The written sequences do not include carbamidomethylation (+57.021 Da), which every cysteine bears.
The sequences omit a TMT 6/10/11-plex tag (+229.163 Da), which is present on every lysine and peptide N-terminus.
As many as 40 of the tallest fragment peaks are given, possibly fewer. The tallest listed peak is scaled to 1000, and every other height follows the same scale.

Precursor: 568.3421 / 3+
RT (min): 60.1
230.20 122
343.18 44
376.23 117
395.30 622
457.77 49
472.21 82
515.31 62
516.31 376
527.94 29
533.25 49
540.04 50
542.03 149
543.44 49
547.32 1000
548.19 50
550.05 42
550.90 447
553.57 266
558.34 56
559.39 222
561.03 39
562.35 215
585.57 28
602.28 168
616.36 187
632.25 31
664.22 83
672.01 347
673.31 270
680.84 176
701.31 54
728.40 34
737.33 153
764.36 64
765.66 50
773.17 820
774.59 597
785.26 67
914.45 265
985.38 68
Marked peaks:
y1 +K	376.23
y5^2	395.30
y7^2 +LE	516.31
y9^2 +AE	616.36
y10^2 +E	680.84
b1 +L	343.18
b2 +E	472.21
b5 +AEL	785.26
b6 +E	914.45
b6^2	457.77
b7 +A	985.38
b10^2 +VSR	664.22
y3-17	602.28
y4-17	701.31
y10-18^2 or b4	672.01
p-18^3	562.35
Sequence: LEAELEAVSRK 99%
Calculated mass: 1702.0031 Da
Mass error: +0.8 ppm
Matched intensity: 38%
Bond coverage: 7 of 10
Measured neutral mass: 1702.004 Da
Stretches of unproven order: A3-E4, V8-R10

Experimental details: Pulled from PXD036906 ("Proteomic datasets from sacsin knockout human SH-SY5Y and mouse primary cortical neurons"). Organism(s): Mus musculus. Protein cleavage by trypsin. Fragmentation method: CID. Low-resolution MS/MS; allow 0.5 m/z on fragment masses.